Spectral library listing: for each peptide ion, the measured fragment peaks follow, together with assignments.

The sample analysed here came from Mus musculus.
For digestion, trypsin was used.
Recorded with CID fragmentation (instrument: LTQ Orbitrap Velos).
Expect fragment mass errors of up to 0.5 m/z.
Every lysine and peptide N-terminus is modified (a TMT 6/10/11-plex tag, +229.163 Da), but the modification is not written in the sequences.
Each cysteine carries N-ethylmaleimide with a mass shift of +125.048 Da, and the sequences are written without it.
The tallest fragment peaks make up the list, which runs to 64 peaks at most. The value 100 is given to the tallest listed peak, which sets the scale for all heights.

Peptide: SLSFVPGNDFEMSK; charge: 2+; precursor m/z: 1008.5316
376.25	7	y1
430.37	3	b2
463.48	3	?
517.25	10	b3
594.45	8	y3
636.44	11	a4
646.47	8	b4-H2O
664.36	25	b4
665.32	3	b4 iso1
735.40	9	a5
740.80	3	?
743.46	16	?
744.39	4	?
763.44	47	b5
764.41	13	b5 iso1
780.49	5	?
846.57	4	?
849.50	3	?
870.54	20	y5
871.59	6	y5 iso1
885.90	3	?
893.03	5	?
919.21	4	?
930.20	4	?
975.42	3	?
978.27	4	?
981.87	5	?
985.66	6	?
986.32	6	?
987.08	12	?
991.03	8	?
991.79	4	?
993.45	5	?
1000.45	8	?
1030.30	3	?
1031.45	3	?
1096.60	4	?
1136.43	4	?
1137.55	4	?
1146.62	11	b9
1156.70	3	?
1161.57	3	?
1162.56	4	?
1178.00	3	?
1235.58	4	y9-H2O
1236.52	6	y9-NH3
1238.80	3	?
1253.48	100	y9
1254.55	21	y9 iso1
1255.56	9	?
1256.66	3	?
1274.73	7	?
1275.61	5	?
1295.42	3	?
1352.57	10	y10
1422.70	7	b11
1433.63	3	?
1499.76	4	y11
1586.82	6	y12
1699.90	4	y13
1858.75	4	?
1859.97	8	?
1860.78	4	?
1861.84	4	?
Reliability: very strong